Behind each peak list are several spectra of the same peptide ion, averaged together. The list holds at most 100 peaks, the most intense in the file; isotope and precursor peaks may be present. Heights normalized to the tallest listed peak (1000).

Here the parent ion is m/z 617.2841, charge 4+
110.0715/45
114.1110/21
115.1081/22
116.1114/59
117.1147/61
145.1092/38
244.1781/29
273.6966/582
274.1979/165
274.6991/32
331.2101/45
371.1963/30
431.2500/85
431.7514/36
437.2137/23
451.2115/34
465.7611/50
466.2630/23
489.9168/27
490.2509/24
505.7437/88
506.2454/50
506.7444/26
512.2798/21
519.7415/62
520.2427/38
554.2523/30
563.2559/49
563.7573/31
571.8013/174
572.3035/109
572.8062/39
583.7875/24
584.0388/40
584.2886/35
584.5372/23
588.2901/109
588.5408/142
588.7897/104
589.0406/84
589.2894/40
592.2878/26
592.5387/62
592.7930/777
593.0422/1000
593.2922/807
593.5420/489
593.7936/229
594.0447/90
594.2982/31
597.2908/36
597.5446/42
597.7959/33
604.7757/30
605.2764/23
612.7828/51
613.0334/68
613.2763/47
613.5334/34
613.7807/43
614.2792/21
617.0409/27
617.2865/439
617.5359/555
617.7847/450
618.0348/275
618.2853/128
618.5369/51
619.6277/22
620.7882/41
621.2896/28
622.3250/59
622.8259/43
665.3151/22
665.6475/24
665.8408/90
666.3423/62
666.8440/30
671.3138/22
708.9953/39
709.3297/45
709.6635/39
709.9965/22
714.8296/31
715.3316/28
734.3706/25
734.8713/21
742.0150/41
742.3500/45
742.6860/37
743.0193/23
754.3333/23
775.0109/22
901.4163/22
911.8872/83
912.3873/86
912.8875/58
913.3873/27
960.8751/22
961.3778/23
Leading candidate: [iTRAQ4plex]-VMHTQC[Carbamidomethyl]HSTPDS[Phospho]AEDVRK[iTRAQ4plex] - near certain
Modified residues: an iTRAQ 4-plex tag on the N-terminus, carbamidomethylation on C6, phosphorylation on S12 and an iTRAQ 4-plex tag on K18 | Elemental formula: C92[13C]6H161N30[15N]2O36PS2 | Cleavages seen: 10 of 17 | From protein: Alpha-2-HS-glycoprotein (Ahsg, P29699) | Stretches of unproven order: M2-H3, T4-Q5, P10-S12, A13-E14, V16-K18
Annotated peaks:
273.6966,y_3^2
331.2101,y_4^2
431.2500,y_6^2
620.7882,y_9^2
671.3138,y_10^2
714.8296,y_11^2
244.1781,b_1
512.2798,b_3
371.1963,b_5^2
901.4163,b_6
451.2115,b_6^2
519.7415,b_7^2
563.2559,b_8^2
960.8751,b_15^2
465.7611,y_7-98^2
505.7437,y_7-18^2
571.8013,y_9-98^2
622.3250,y_10-98^2
665.8408,y_11-98^2
734.3706,y_12-98^2
554.2523,b_8-18^2
604.7757,b_9-18^2
754.3333,b_12-98^2
911.8872,b_15-98^2
592.7930,precursor-98^4
612.7828,precursor-18^4
613.0334,precursor-17^4
617.2865,precursor^4
110.0715,imm(H)
145.1092,intact tag
114.1110,reporter
115.1081,reporter
116.1114,reporter
117.1147,reporter
274.1979,y_3^2+i
274.6991,y_3^2+2i
431.7514,y_6^2+i
466.2630,y_7-98^2+i
506.2454,y_7-18^2+i
506.7444,y_7-18^2+2i
520.2427,b_7^2+i
563.7573,b_8^2+i
572.3035,y_9-98^2+i
572.8062,y_9-98^2+2i
593.0422,precursor-98^4+i
593.2922,precursor-98^4+2i
593.5420,precursor-98^4+3i
605.2764,b_9-18^2+i
613.2763,precursor-17^4+i
613.5334,precursor-17^4+2i
613.7807,precursor-17^4+3i
617.5359,precursor^4+i
617.7847,precursor^4+2i
618.0348,precursor^4+3i
621.2896,y_9^2+i
622.8259,y_10-98^2+i
666.3423,y_11-98^2+i
666.8440,y_11-98^2+2i
715.3316,y_11^2+i
734.8713,y_12-98^2+i
912.3873,b_15-98^2+i
912.8875,b_15-98^2+2i
913.3873,b_15-98^2+3i
961.3778,b_15^2+i

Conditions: Source organism: Mus musculus. The fragments were produced by HCD.